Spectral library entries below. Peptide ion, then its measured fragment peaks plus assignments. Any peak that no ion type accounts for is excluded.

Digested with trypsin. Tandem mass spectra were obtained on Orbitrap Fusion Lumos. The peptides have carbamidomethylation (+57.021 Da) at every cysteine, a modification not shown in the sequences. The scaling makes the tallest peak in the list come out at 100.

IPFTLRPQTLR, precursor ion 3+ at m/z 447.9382
120.081, 4% imm(F)
175.119, 7% y1
183.149, 2% a2
211.144, 1% b2
217.133, 11% internal PF-CO
245.128, 3% internal PF
249.121, 1% internal FT
346.175, 1% internal PFT
518.311, 1% internal FTLR
597.339, 2% y5-NH3
753.434, 3% y6-NH3
770.462, 2% y6
866.515, 3% y7-NH3
883.545, 7% y7
967.564, 4% y8-NH3
984.593, 55% y8
1113.648, 11% y9-H2O
1114.630, 2% y9-NH3
1131.661, 100% y9
1210.703, 6% y10-H2O
1211.692, 4% y10-NH3
1228.714, 91% y10
Confidence: near certain, 99%